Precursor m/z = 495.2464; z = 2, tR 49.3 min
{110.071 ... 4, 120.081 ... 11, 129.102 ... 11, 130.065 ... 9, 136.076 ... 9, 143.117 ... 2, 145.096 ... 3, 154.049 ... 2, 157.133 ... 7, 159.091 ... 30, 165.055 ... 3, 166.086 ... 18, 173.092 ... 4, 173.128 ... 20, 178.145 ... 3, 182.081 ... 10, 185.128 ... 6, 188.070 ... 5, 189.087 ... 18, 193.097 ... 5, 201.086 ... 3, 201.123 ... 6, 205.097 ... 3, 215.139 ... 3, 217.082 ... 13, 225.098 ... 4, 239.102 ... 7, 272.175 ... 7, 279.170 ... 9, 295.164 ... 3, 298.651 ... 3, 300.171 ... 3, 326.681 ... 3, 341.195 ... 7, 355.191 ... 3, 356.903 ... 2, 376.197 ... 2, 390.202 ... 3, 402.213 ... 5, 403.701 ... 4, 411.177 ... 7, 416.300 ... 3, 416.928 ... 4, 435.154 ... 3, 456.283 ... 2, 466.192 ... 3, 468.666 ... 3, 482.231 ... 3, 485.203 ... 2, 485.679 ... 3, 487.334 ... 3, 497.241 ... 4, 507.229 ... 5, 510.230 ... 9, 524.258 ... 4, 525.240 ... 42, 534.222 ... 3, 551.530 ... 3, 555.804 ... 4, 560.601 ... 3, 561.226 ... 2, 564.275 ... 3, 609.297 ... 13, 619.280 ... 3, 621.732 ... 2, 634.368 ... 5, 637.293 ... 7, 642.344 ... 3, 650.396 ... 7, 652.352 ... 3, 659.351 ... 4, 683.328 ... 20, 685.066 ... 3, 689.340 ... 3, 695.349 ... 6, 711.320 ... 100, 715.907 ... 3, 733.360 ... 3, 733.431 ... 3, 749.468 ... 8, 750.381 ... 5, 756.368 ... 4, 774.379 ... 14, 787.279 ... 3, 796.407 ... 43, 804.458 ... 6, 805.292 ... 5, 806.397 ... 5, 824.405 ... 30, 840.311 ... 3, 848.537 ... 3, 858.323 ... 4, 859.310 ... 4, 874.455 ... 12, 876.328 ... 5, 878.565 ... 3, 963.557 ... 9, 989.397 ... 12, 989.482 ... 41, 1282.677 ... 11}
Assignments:
H immonium 110.071
F immonium 120.081
W immonium 159.091
y_1 166.086
y_2 279.170
b_7-H2O^2 403.701
internal SHW 411.177
b_5-H2O 507.229
internal SHWI 524.258
b_5 525.240
a_6 683.328
y_5 689.340
b_6 711.320
a_7 796.407
b_7-H2O 806.397
b_7 824.405
y_7 874.455
p 989.482
Sequence: DGKSHWIF, secure
PTMs: none
Mass error: +1.6 ppm
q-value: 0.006
Observed mass: 988.478 Da

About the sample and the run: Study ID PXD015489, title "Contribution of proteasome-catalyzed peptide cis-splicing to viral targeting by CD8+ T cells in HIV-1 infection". Sample source (organism): Homo sapiens. The sample: strain: C8166; material: T cell line cells; treatment: HIV-1 IIIB infection; extract: HLA class I-bound peptides (W6/32 immunoprecipitation). Proteolytic digestion was not part of the sample preparation. The data come from Orbitrap Fusion Lumos.